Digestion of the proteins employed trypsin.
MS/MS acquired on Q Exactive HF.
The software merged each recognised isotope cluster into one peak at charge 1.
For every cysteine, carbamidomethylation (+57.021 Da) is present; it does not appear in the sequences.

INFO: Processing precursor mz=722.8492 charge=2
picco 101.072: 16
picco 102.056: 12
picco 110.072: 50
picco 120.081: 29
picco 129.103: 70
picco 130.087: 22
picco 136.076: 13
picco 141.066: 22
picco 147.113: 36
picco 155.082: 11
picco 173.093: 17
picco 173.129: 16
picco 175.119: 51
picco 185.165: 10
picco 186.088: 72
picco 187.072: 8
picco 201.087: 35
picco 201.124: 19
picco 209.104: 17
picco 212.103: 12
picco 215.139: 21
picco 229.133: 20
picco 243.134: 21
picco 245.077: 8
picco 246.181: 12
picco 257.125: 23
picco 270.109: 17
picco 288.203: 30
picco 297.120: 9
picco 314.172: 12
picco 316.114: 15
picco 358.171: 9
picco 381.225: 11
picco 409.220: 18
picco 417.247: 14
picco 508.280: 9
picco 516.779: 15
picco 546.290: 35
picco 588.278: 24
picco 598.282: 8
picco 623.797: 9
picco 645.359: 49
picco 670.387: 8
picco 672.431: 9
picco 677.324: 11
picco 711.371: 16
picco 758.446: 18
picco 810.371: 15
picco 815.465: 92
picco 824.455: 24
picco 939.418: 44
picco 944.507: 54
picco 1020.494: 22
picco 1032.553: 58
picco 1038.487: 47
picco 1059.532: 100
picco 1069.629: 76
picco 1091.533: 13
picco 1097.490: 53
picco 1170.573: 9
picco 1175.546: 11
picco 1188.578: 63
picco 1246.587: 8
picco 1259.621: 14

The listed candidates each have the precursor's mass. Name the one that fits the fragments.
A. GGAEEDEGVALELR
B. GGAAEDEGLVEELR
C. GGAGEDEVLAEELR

Answer: B
b and y ions matched to peaks: 5 for A, 13 for B and 6 for C.

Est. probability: 99%
Ions assigned:
m/z 102.056: imm(E)
m/z 175.119: y(1)
m/z 186.088: b(3)
m/z 257.125: b(4)
m/z 288.203: y(2)
m/z 316.114: internal-AED
m/z 417.247: y(3)
m/z 546.290: y(4)
m/z 645.359: y(5)
m/z 758.446: y(6)
m/z 815.465: y(7)
m/z 944.507: y(8)
m/z 1059.532: y(9)
m/z 1170.573: y(10)-H2O
m/z 1188.578: y(10)
m/z 1259.621: y(11)